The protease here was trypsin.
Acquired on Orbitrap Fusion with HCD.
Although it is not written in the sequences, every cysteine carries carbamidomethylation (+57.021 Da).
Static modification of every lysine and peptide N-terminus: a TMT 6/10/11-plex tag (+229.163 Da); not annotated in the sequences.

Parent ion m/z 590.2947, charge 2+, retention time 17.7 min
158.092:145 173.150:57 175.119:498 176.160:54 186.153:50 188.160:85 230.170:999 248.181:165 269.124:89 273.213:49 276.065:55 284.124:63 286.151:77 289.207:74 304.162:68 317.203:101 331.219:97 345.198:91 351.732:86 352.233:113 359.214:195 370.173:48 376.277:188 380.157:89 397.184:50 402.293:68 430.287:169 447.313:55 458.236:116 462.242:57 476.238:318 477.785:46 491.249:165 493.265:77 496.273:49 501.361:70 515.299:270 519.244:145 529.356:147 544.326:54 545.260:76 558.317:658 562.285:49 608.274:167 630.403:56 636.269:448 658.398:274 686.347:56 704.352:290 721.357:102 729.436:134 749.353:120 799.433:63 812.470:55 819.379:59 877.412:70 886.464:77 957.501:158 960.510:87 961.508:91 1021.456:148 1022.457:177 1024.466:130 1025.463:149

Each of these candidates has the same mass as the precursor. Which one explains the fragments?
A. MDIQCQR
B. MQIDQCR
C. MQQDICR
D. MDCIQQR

Answer: D, MDCIQQR. Matches (b and y ions) = 5 for A, 2 for B, 2 for C and 8 for D.

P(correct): 99%
Matched peaks: 158.092 y1-NH3, 175.119 y1, 230.170 tag ion, 286.151 y2-NH3, 476.238 b2, 544.326 y4, 608.274 a3, 636.269 b3, 704.352 y5, 721.357 a4, 749.353 b4, 819.379 y6, 877.412 b5